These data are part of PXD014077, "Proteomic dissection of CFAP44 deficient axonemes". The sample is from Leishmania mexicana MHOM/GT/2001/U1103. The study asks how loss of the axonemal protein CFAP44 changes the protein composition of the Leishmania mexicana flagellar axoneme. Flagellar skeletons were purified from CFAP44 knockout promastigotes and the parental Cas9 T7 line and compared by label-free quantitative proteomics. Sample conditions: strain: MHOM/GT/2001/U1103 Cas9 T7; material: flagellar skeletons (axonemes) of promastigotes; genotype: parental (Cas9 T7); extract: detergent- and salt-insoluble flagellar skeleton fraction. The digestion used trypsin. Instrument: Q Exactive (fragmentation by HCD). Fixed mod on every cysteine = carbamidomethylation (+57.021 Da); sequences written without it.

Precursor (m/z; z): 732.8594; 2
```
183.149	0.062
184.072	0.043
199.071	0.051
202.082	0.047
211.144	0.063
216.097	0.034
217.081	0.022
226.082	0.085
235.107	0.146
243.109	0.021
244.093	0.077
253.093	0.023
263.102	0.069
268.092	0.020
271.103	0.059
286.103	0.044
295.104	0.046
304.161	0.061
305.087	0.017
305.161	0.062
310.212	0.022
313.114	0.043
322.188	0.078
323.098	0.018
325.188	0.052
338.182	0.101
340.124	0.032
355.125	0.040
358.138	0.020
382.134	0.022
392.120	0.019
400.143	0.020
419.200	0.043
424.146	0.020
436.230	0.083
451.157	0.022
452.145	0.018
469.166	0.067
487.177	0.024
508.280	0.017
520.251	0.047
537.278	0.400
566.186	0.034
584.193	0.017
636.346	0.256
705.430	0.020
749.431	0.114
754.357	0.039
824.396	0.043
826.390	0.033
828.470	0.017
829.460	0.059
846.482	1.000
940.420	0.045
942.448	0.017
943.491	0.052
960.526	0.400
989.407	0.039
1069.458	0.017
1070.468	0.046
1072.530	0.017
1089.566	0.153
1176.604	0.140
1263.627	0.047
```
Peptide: GGSSSENPLVTNFR
Estimated confidence: 0.99
Theoretical neutral mass: 1463.7005 Da; Error: +2.6 ppm; Protein: Uncharacterized protein (LMXM_26_1120, E9AY91)
What each peak is:
PL-CO internal	183.15
b3-H2O	184.07
SE-H2O internal	199.07
b3	202.08
PL internal	211.14
TN internal	216.10
SE internal	217.08
EN-H2O internal	226.08
EN internal	244.09
b4-H2O	271.10
y2-NH3	305.16
PLV internal	310.21
y2	322.19
NPL internal	325.19
b5-H2O	358.14
y3-NH3	419.20
y3	436.23
b6-H2O	487.18
y4-NH3	520.25
y4	537.28
y5	636.35
y6	749.43
y7-H2O	828.47
y7-NH3	829.46
y7	846.48
y8-NH3	943.49
y8	960.53
y9-NH3	1072.53
y9	1089.57
y10	1176.60
y11	1263.63